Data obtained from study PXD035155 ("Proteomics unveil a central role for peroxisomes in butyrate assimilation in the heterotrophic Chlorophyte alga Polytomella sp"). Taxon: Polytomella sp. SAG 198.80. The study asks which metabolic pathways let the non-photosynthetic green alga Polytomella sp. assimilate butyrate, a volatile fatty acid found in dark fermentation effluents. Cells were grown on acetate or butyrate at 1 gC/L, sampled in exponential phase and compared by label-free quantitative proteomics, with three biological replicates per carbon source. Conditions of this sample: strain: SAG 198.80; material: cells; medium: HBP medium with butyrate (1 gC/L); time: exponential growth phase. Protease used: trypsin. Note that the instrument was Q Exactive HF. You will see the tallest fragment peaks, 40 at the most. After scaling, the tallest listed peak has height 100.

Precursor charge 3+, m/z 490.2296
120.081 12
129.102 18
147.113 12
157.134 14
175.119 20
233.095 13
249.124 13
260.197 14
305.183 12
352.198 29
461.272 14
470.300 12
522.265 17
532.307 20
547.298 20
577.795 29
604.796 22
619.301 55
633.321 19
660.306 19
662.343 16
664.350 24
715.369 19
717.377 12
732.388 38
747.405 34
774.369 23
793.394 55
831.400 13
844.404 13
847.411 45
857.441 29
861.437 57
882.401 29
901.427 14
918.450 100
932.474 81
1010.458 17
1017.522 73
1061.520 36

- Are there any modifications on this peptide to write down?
  Modifications to report: none.

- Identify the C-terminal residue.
  R, arginine.

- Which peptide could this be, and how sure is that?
  MEFEANKELSDR
Conf.: 99%
Not ruled out: none

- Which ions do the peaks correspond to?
  175.119 (y1), 619.301 (y5), 747.405 (y6), 861.437 (y7), 932.474 (y8), 1061.520 (y9), 604.796 (y10²⁺), 844.404 (y7-NH3), 522.265 (y9-H2O²⁺), 660.306 (y11-H2O²⁺), 233.095 (a2), 120.081 (immonium F)

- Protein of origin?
  NADH dehydrogenase [ubiquinone] 1 beta subcomplex subunit 9 (PPAR00522_LOCUS1245, A0A7S0UJY7, Polytomella parva), residues 45 to 56.

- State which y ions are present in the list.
  y1, y5, y6, y7, y8, y9 and y10.